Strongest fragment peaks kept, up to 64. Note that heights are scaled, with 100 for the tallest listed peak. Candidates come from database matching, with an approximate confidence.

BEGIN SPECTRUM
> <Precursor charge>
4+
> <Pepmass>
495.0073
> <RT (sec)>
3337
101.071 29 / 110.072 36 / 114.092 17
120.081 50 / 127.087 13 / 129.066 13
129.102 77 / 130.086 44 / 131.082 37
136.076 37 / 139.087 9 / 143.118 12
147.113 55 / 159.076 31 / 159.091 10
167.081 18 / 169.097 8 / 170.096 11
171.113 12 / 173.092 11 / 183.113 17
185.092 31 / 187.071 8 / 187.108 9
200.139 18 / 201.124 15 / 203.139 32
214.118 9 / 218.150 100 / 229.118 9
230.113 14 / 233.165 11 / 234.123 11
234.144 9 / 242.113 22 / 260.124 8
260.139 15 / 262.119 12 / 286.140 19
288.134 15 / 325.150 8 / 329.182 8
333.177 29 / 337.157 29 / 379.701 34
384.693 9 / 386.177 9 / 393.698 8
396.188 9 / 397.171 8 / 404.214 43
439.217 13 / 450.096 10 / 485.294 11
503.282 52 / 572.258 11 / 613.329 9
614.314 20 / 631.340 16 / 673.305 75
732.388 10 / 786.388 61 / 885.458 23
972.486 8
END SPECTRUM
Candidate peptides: {"TWRNDLVSATTTQVADAK": "near certain, 99%"}
Chemical formula: C84H137N25O30
Explained intensity: 70%
Backbone bonds with an ion: 12 of 17
Species: Equus caballus
Precursor neutral mass: 1976.000 Da
Peak labels:
  218.150 y2
  129.102 y1-18
  673.305 b5
  786.388 b6
  147.113 y1
  503.282 y5
  130.086 y1-17
  404.214 y4
  131.082 int. SA-28
  159.076 int. SA
  101.071 Q immonium
  333.177 y3
  337.157 b5(2+)
  885.458 b7
  242.113 int. SAT-18
  614.314 y6-17
  286.140 int. VAD
  200.139 y2-18
  631.340 y6
  288.134 b2
  201.124 y2-17
  260.139 a2
  230.113 int. TQ
  143.118 int. VA-28
  171.113 int. VA
  572.258 int. WRND
  173.092 int. AT
  732.388 y7
  159.091 W immonium
  187.108 int. VS
  386.177 int. RND
  229.118 int. DL
  384.693 b6-18(2+)
  613.329 y6-18
  329.182 int. TQV
  169.097 int. VS-18
  187.071 int. AD
  393.698 b6(2+)
  260.124 int. SAT
  972.486 b8

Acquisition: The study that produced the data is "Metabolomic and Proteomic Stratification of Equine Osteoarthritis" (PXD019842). The specimen is from Equus caballus. Conditions of this sample: material: synovial fluid; extract: ProteoMiner depleted. Proteins were proteolysed with trypsin. Spectrometer: Q Exactive.